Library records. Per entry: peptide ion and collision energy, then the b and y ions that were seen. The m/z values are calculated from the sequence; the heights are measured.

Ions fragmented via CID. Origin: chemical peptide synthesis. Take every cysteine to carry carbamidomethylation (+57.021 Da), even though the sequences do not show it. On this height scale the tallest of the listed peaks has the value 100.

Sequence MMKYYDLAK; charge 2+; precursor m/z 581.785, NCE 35
218.1499: 4.0 y2
263.0883: 7.0 b2
305.1658: 1.0 y5^2+
331.2340: 29.0 y3
391.1832: 8.0 b3
446.2609: 7.0 y4
450.7449: 95.0 y7^2+
473.2141: 3.0 b7^2+
508.7326: 3.0 b8^2+
516.2651: 27.0 y8^2+
554.2465: 50.0 b4
609.3243: 33.0 y5
717.3099: 5.0 b5
772.3876: 100.0 y6
832.3368: 34.0 b6
900.4825: 65.0 y7
945.4209: 5.0 b7
1016.4580: 15.0 b8
1031.5231: 13.0 y8

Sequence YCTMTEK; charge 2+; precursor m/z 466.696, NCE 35
147.1128: 2.0 y1
276.1554: 2.0 y2
324.1013: 40.0 b2
377.2031: 9.0 y3
385.1646: 9.0 y6^2+
425.1489: 6.0 b3
508.2436: 9.0 y4
609.2913: 100.0 y5
657.2371: 2.0 b5
769.3219: 14.0 y6
786.2797: 2.0 b6

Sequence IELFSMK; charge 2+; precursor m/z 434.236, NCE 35
243.1339: 44.0 b2
356.2180: 7.0 b3
365.1853: 4.0 y3
503.2864: 1.0 b4
512.2537: 14.0 y4
625.3378: 100.0 y5
754.3804: 17.0 y6

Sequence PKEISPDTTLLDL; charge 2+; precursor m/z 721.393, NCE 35
226.1550: 2.0 b2
247.1288: 4.0 y2
355.1976: 2.0 b3
360.2129: 3.0 y3
468.2816: 14.0 b4
473.2970: 1.0 y4
485.2480: 2.0 b9^2+
541.7900: 11.0 b10^2+
555.3137: 29.0 b5
574.3447: 2.0 y5
598.3321: 18.0 b11^2+
652.3665: 1.0 b6
655.8455: 100.0 b12^2+
675.3923: 3.0 y6
767.3934: 9.0 b7
868.4411: 7.0 b8
887.4720: 26.0 y8
969.4888: 9.0 b9
974.5041: 16.0 y9
1082.5729: 21.0 b10
1087.5881: 1.0 y10
1195.6569: 11.0 b11
1216.6307: 2.0 y11
1310.6838: 1.0 b12

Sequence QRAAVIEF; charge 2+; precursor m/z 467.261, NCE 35
166.0863: 41.0 y1
263.6584: 2.0 b5^2+
285.1670: 5.0 b2
295.1288: 32.0 y2
320.2005: 10.0 b6^2+
356.2041: 2.0 b3
384.7218: 100.0 b7^2+
403.2320: 81.0 y7^2+
408.2129: 28.0 y3
427.2412: 8.0 b4
507.2813: 4.0 y4
526.3096: 54.0 b5
578.3184: 2.0 y5
639.3937: 95.0 b6
649.3555: 7.0 y6
768.4363: 86.0 b7

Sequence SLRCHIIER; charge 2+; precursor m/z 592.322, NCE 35
175.1190: 17.0 y1
201.1234: 5.0 b2
304.1616: 8.0 y2
327.6606: 3.0 b5^2+
357.2245: 14.0 b3
384.2027: 13.0 b6^2+
414.2133: 4.0 y6^2+
417.2456: 13.0 y3
440.7447: 10.0 b7^2+
492.2638: 11.0 y7^2+
505.2660: 20.0 b8^2+
517.2551: 9.0 b4
530.3297: 20.0 y4
548.8058: 20.0 y8^2+
654.3140: 16.0 b5
667.3886: 20.0 y5
767.3981: 25.0 b6
827.4193: 34.0 y6
880.4822: 20.0 b7
983.5203: 7.0 y7
1009.5248: 100.0 b8

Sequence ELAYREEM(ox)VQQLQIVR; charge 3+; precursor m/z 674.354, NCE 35
243.1339: 9.4 b2
258.1686: 5.7 y4^2+
274.1874: 26.4 y2
314.1711: 7.6 b3
314.7107: 9.4 y5^2+
317.1714: 3.8 b5^2+
378.7400: 11.3 y6^2+
381.6927: 5.7 b6^2+
387.2714: 49.0 y3
442.7693: 15.1 y7^2+
446.2140: 5.7 b7^2+
477.2344: 5.7 b4
492.3035: 15.1 y8^2+
515.3300: 77.3 y4
519.7317: 17.0 b8^2+
565.8212: 5.7 y9^2+
569.2659: 47.2 b9^2+
628.4141: 100.0 y5
630.3425: 92.4 y10^2+
633.3355: 67.9 b5
694.8638: 5.7 y11^2+
697.3245: 39.6 b11^2+
753.8665: 43.4 b12^2+
756.4727: 94.3 y6
762.3781: 11.3 b6
772.9143: 17.0 y12^2+
817.8958: 28.3 b13^2+
854.4460: 26.4 y13^2+
874.4378: 41.5 b14^2+
884.5312: 41.5 y7
889.9645: 79.2 y14^2+
891.4207: 30.2 b7
923.9720: 52.8 b15^2+
946.5065: 18.9 y15^2+
983.5997: 15.1 y8
1038.4561: 7.6 b8
1137.5245: 9.4 b9
1265.5830: 3.8 b10